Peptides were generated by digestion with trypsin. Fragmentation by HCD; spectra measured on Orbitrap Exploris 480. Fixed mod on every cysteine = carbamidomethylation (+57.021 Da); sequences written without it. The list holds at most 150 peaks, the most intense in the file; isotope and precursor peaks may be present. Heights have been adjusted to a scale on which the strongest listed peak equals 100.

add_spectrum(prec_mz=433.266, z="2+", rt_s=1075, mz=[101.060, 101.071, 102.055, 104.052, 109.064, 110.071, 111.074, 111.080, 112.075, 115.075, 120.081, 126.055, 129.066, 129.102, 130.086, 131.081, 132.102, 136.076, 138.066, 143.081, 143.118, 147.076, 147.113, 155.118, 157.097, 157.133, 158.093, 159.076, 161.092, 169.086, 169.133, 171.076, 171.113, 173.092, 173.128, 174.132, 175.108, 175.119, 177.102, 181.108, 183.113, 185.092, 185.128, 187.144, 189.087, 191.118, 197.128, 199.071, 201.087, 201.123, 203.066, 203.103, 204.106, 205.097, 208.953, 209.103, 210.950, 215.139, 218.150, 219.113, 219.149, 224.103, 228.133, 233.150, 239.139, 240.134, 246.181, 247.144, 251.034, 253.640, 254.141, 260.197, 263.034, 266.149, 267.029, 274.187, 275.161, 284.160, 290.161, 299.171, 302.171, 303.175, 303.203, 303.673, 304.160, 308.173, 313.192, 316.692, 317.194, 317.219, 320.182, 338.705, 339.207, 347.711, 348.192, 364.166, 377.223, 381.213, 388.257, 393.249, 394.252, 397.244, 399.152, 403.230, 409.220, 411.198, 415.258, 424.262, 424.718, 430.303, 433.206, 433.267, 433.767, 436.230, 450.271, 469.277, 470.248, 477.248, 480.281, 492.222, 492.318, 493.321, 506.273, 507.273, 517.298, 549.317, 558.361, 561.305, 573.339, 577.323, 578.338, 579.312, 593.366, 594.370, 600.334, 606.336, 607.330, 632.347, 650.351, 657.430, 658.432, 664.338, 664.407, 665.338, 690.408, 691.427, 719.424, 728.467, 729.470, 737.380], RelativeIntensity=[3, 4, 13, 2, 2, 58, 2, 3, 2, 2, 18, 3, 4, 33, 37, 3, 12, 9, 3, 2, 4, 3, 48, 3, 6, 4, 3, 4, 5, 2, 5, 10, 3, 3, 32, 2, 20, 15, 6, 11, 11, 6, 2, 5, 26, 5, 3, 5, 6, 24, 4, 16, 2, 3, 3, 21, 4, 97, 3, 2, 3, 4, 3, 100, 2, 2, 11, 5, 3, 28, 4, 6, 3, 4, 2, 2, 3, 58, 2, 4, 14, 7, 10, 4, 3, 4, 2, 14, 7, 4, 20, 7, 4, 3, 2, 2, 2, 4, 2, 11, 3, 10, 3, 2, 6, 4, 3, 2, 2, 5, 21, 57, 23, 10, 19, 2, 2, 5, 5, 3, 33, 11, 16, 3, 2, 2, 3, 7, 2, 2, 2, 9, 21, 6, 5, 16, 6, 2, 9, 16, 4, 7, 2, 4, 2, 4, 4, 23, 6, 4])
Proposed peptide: HAVQLGIK (99%)
PTMs: none | Theoretical neutral mass: 864.5181 Da | Bond coverage: 7 of 7 | Source protein: 6-phosphogluconate dehydrogenase (gnd, A0A2A2UQ37) | Taxon: Streptomyces albidoflavus | Order not shown by the fragments: none
Peak annotations: {"101.071": "immonium Q", "110.071": "immonium H", "111.074": "immonium H M+1", "129.102": "y1-H2O", "130.086": "y1-NH3", "147.113": "y1", "181.108": "a2", "209.103": "b2", "260.197": "y2", "275.161": "b5++", "290.161": "b3-H2O", "299.171": "internal AVQ", "303.673": "b6++", "308.173": "b3", "317.219": "y3", "424.262": "p-H2O++", "430.303": "y4", "433.267": "p++", "433.767": "p++ M+1", "436.230": "b4", "549.317": "b5", "558.361": "y5", "578.338": "a6", "606.336": "b6", "657.430": "y6", "658.432": "y6 M+1", "691.427": "a7", "719.424": "b7", "728.467": "y7", "729.470": "y7 M+1"}